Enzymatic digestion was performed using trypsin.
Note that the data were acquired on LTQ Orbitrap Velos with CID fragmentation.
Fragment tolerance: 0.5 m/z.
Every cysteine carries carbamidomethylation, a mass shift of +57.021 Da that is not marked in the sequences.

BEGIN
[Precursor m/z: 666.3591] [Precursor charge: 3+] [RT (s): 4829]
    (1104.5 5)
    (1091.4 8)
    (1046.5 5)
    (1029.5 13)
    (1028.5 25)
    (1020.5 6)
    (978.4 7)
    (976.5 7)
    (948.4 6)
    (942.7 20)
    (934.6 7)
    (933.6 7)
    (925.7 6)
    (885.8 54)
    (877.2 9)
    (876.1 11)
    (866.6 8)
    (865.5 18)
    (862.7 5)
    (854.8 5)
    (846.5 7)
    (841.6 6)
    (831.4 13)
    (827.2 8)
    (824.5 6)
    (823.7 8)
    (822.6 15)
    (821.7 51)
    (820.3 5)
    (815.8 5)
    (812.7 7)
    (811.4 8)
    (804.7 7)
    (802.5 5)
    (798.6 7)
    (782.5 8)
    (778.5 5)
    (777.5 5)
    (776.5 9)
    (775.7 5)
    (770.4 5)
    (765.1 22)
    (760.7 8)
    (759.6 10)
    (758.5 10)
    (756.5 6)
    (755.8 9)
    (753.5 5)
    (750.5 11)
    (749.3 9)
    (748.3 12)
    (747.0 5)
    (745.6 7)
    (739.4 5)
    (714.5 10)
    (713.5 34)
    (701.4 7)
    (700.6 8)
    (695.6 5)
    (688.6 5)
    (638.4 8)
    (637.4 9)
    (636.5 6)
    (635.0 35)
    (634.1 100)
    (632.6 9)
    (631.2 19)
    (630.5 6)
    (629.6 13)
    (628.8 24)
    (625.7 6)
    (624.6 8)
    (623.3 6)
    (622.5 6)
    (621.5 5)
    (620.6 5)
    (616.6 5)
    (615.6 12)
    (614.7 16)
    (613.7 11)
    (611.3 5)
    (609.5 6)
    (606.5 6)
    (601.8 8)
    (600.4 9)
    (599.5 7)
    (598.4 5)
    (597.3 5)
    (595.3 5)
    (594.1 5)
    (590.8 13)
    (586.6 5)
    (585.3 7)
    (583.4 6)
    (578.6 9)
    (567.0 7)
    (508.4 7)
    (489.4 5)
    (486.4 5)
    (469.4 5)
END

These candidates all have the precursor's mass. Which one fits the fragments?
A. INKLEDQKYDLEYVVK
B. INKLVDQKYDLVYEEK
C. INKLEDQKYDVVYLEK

It is A, INKLEDQKYDLEYVVK. b and y ions with a match: 21 for A, 9 for B and 17 for C.

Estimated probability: 99%
Peak annotations: 508.4 y4, 637.4 y5 +E, 750.5 y6 +L, 865.5 y7 +D, 1028.5 y8 +Y, 765.1 y12++, 821.7 y13++ +L, 885.8 y14++ +K, 590.8 y14+++, 942.7 y15++ +N, 469.4 b4, 598.4 b5 +E, 713.5 b6 +D, 841.6 b7 +Q, 624.6 b10++ +KYD, 634.1 y10-H2O++, 714.5 b6 M+1, 866.6 y7 M+1, 1029.5 y8 M+1